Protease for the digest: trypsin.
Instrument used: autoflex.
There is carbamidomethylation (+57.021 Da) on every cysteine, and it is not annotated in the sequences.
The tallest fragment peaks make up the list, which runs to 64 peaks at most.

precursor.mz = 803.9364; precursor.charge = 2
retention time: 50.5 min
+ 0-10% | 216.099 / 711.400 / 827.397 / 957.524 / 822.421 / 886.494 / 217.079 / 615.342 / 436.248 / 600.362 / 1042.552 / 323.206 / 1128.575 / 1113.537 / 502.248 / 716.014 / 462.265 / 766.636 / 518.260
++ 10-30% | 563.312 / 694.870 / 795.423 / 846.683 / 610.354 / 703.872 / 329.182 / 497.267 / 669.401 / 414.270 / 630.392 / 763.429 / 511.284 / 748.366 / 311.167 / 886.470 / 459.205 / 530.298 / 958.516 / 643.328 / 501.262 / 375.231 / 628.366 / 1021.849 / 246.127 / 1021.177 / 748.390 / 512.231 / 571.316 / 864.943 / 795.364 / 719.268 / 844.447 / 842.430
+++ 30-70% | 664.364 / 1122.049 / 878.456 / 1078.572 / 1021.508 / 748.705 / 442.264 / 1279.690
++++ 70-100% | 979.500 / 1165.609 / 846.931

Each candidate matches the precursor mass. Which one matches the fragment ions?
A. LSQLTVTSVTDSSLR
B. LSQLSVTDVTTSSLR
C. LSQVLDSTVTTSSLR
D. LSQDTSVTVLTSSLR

B, namely LSQLSVTDVTTSSLR.

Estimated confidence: 0.99
Assignments:
375.231: y3
462.265: y4
563.312: y5
664.364: y6
763.429: y7
878.456: y8
979.500: y9
1078.572: y10
1165.609: y11
703.872: y13^2
329.182: b3
442.264: b4
628.366: b6
844.447: b8
694.870: y13-H2O^2
311.167: b3-H2O
511.284: b5-H2O
610.354: b6-H2O
711.400: b7-H2O
1128.575: b11-NH3
414.270: a4
795.423: precursor-NH3^2
216.099: SQ internal
217.079: TD internal